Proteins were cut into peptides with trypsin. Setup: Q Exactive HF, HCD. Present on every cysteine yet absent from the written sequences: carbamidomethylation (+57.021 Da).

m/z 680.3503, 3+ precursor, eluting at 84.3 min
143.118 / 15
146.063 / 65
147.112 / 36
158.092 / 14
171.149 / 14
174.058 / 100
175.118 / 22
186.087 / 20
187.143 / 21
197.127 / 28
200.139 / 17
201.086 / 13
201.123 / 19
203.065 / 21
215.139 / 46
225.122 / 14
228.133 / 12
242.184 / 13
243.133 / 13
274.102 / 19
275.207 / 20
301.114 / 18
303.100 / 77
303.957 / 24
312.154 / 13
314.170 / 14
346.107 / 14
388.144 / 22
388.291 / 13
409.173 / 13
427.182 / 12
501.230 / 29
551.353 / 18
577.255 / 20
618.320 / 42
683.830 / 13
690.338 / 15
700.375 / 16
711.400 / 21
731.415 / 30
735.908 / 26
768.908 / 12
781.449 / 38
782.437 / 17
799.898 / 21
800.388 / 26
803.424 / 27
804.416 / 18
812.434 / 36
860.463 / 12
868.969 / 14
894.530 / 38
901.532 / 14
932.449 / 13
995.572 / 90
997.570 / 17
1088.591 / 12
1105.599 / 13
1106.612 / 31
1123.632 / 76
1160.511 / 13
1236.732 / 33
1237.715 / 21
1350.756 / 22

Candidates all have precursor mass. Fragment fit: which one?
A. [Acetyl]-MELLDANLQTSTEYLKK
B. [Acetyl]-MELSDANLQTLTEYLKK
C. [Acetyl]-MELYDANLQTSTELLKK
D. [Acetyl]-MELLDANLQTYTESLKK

B. Number of matched b and y ions: 9 for A, 15 for B, 7 for C and 7 for D.

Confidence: 99%
Fragment ions: a(1) = 146.063, y(1) = 147.112, AN-CO internal = 158.092, b(1) = 174.058, AN internal = 186.087, TL-CO internal = 187.143, TL-H2O internal = 197.127, NL-CO internal = 200.139, LS internal = 201.123, SD internal = 203.065, TL internal = 215.139, EL-H2O internal = 225.122, NL internal = 228.133, LK internal = 242.184, EL internal = 243.133, SDA internal = 274.102, y(2) = 275.207, DAN internal = 301.114, b(2) = 303.100, SDAN internal = 388.144, y(3) = 388.291, y(4) = 551.353, y(12)^2 = 711.400, y(13)^2 = 768.908, y(6) = 781.449, y(14)-H2O^2 = 803.424, y(14)^2 = 812.434, y(15)-NH3^2 = 860.463, y(15)^2 = 868.969, y(7) = 894.530, y(8) = 995.572, y(9)-NH3 = 1106.612, y(9) = 1123.632, y(11) = 1350.756